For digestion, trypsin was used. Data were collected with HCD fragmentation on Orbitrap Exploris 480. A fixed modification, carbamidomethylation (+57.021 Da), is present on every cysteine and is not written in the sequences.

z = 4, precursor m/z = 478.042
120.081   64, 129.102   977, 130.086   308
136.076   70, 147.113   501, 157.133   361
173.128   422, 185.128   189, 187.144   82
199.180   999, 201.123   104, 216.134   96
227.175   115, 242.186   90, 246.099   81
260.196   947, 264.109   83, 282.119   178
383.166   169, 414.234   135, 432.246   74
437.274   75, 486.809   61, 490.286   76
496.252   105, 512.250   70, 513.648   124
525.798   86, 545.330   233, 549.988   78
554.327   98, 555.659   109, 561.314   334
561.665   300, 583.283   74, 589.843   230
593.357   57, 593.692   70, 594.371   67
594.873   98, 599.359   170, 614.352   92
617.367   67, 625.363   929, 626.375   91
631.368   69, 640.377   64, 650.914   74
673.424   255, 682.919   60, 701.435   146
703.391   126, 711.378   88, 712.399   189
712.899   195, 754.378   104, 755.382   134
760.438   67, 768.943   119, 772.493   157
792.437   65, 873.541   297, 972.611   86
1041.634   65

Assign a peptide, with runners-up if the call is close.
LIGSHTISKVTVKIGDLK
Confidence: 99%
Lower-ranked matches: -

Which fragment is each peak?
147.113,y1
260.196,y2
432.246,y4
545.330,y5
673.424,y6
772.493,y7
873.541,y8
437.274,y8++
972.611,y9
486.809,y9++
594.371,y11++
650.914,y12++
701.435,y13++
513.648,y14+++
561.665,y16+++
599.359,y17+++
227.175,b2
682.919,b13++
129.102,y1-H2O
130.086,y1-NH3
242.186,y2-H2O
414.234,y4-H2O
199.180,a2
173.128,internal IS-CO
201.123,internal IS
216.134,internal SK
264.109,internal GSH-H2O
282.119,internal GSH
383.166,internal GSHT
594.873,y11++ M+1